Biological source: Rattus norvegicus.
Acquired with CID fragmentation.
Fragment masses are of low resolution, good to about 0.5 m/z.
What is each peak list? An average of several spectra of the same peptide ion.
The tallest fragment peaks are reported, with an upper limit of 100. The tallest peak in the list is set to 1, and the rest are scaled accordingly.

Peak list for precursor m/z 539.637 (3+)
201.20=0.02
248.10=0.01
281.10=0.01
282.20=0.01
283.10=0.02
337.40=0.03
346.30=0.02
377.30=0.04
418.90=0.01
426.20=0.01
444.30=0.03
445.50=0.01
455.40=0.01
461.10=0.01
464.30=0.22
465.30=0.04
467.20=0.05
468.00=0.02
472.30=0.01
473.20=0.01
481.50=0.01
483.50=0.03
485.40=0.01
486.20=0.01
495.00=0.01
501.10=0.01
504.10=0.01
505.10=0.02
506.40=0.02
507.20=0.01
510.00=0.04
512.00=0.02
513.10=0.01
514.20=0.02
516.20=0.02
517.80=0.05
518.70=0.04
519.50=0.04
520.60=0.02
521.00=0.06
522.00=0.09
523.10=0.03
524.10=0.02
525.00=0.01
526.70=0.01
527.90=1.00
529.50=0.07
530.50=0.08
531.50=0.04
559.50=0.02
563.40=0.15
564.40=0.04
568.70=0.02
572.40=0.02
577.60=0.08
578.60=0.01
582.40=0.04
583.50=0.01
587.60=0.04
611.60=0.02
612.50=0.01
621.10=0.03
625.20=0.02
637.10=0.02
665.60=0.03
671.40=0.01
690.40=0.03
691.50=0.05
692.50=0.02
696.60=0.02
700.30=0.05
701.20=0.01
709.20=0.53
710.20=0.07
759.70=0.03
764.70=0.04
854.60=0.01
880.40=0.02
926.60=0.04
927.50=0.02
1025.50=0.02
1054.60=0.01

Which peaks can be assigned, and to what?
m/z 377.30: y3
m/z 464.30: y4
m/z 563.40: y5
m/z 691.50: y6
m/z 346.30: y6 2+
m/z 587.60: y11 2+
m/z 665.60: y13 2+
m/z 709.20: y14 2+
m/z 759.70: y15 2+
m/z 201.20: b2
m/z 444.30: b5
m/z 572.40: b6
m/z 926.60: b10
m/z 527.90: b11 2+
m/z 577.60: b12 2+
m/z 621.10: b13 2+
m/z 465.30: y4 isotope
m/z 564.40: y5 isotope
m/z 692.50: y6 isotope
m/z 927.50: b10 isotope

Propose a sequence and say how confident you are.
VTSGVKPSGLQVSTTR, probability 99%